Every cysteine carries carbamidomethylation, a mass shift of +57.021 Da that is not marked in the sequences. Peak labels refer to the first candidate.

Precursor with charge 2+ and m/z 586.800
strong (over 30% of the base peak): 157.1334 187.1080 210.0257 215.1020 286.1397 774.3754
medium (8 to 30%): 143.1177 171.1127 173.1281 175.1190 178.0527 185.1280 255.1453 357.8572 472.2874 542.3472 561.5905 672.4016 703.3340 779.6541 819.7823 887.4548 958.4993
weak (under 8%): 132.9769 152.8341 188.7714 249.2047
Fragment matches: 215.10 = b2 | 286.14 = b3 | 774.38 = y7 | 187.11 = a2 | 157.13 = int AI-28 | 171.11 = int VA | 175.12 = y1 | 703.33 = y6 | 185.13 = int AI | 143.12 = int VA-28 | 958.50 = y9 | 887.45 = y8
Best match: DVAIAQAEAER (99%)
Modifications: none
Elemental formula: C48H81N15O19
Intensity explained: 73%
Bond coverage: 5 of 10
Species: Synechococcus elongatus
Order taken from the database: D1-V2, Q6-E10

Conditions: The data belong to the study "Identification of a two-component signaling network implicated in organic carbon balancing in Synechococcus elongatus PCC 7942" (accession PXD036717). Sample species: Synechococcus elongatus PCC 7942 = FACHB-805. The study looks for two-component signaling proteins in Synechococcus elongatus PCC 7942 that may sense sugar or energy status, using a strain engineered to export sucrose (CscB-SPS). Proximity labeling with APEX2 fused to RpaA, CikB, ManS or NblS mapped the protein interactors of each factor against the parent strain without the fusion. The runs here are combined search outputs for each bait-versus-control comparison. Digest: trypsin. Instrument for these spectra: Q Exactive. Note that fragments of known charge are reported as if singly charged.